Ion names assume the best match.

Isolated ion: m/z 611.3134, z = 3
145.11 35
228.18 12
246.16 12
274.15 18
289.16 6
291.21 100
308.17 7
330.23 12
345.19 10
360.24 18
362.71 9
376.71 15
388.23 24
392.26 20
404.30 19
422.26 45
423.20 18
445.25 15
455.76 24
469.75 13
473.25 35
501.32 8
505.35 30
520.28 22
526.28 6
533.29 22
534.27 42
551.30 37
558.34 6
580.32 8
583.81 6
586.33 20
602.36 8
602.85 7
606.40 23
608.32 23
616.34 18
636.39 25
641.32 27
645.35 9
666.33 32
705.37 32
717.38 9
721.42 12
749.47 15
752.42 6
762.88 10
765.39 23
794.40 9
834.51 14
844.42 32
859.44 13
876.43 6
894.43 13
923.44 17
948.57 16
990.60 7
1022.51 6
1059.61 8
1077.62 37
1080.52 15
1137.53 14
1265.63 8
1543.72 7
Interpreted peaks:
y1	291.21
y2	422.26
b6^2+	534.27
y3	551.30
whole tag	145.11
y4	666.33
y9^2+	705.37
b8^2+	641.32
y5	765.39
y3-H2O	533.29
b2	423.20
int(DGK(itraq4))	445.25
y7	1080.52
b4^2+	376.71
y6	894.43
b5^2+	469.75
int(GK(itraq4))	330.23
y10^2+	762.88
int(GK(itraq4)WE)	645.35
b1	308.17
b7^2+	583.81
b4	752.42
y6-H2O	876.43
Leading candidate: (itraq4)-YDGK(itraq4)WEVDEMK(itraq4) [very high, 99%]
Precursor mass error: -0.2 ppm; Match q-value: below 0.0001; From protein: Calnexin (Canx, P35564); Protein positions: 101-111; Species: Mus musculus; Precursor neutral mass: 1830.918 Da; Residues whose order the peaks leave open: G3-K4

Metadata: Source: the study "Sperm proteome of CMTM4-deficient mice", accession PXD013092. The biological material was derived from Mus musculus. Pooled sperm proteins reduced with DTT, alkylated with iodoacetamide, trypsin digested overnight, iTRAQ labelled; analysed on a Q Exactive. Conditions of this sample: material: sperm; itraq mix: Cmtm4 knockout and wild type. Cleaved with trypsin. Instrument = Q Exactive.